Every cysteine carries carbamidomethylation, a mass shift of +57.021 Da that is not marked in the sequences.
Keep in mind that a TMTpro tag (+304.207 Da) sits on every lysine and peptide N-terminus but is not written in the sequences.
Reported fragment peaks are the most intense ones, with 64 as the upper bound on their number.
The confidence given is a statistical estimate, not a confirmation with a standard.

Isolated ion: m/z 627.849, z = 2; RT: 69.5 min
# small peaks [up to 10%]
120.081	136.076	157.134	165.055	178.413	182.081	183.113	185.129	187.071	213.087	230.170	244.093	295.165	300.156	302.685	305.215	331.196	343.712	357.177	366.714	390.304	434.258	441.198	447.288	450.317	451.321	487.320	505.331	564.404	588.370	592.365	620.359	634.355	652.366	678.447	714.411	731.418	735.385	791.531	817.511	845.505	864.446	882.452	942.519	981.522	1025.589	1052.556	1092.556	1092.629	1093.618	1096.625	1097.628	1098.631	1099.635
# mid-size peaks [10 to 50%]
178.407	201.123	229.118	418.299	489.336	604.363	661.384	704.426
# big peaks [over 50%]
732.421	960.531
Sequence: LADGAIDLY
Probability: 99%
Modifications: only the fixed ones
Explained intensity: 74%
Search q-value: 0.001
Species: Homo sapiens
Specificity: one end was not made by the enzyme
Labelled peaks: 182.081: y1; 295.165: y2; 418.299: b1; 489.336: b2; 604.363: b3; 661.384: b4; 732.421: b5; 845.505: b6; 960.531: b7; 714.411: b5-18; 942.519: b7-18; 390.304: a1; 704.426: a5; 817.511: a6; 157.134: internal AI-28; 185.129: internal AI; 187.071: internal AD; 201.123: internal ID-28; 229.118: internal ID; 244.093: internal ADG; 300.156: internal AID; 357.177: internal DGAI; 136.076: Imm-Y; 305.215: cleaved tag

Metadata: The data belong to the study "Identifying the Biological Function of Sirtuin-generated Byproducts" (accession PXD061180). The sample was sourced from Homo sapiens. Sample details: strain: HCT116; material: cell lysate; extract: soluble fraction after 48-58 °C heat gradient; multiplexed treatments: water control, O-acetyl-ADP-ribose, ADP-ribose, nicotinamide, NAD, AMP (1 mM each). The protease here was trypsin. Which instrument and fragmentation? Orbitrap Fusion Lumos and HCD.